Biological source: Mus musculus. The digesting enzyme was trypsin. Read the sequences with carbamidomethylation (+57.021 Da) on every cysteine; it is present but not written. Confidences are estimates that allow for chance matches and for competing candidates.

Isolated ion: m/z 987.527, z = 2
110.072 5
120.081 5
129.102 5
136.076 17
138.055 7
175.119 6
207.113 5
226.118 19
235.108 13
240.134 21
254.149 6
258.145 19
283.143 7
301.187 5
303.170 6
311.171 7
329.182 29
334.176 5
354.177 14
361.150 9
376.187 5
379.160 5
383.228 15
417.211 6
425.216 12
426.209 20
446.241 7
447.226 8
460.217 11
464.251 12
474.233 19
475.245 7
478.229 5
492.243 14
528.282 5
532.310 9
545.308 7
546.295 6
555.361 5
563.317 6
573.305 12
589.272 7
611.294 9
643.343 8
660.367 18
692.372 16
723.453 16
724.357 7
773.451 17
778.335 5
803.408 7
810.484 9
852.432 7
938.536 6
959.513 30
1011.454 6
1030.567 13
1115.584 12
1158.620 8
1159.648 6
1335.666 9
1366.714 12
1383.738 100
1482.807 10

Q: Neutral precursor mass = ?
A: With 1.00728 as the proton mass, (m/z − 1.00728) × 2 = 1973.039 Da.

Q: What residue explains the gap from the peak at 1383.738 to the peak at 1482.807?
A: For a gap of 99.069, the match is valine (V), with residue mass 99.068.

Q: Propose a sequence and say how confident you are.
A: GSIAYVPQQAWIQNGTIK
Confidence: very strong, 99%

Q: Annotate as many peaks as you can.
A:
1383.738 y12+
329.182 b4+
240.134 b3-H2O+
474.233 b5-H2O+
258.145 b3+
226.118 internal-PQ
660.367 y6+
773.451 y7+
136.076 immonium Y
692.372 y12++
354.177 internal-PQQ
492.243 b5+
235.108 internal-AY
1030.567 y9+
464.251 a5+
573.305 b6-H2O+
425.216 internal-PQQA
1366.714 y12-NH3+
1482.807 y13+
611.294 internal-PQQAW
532.310 y5+
1158.620 y10+
643.343 y6-NH3+
311.171 b4-H2O+
129.102 y1-H2O+
301.187 a4+
207.113 internal-AY-CO
334.176 internal-AYV

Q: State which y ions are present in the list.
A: y5, y6, y7, y9, y10, y12 and y13.

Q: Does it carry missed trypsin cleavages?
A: It has none.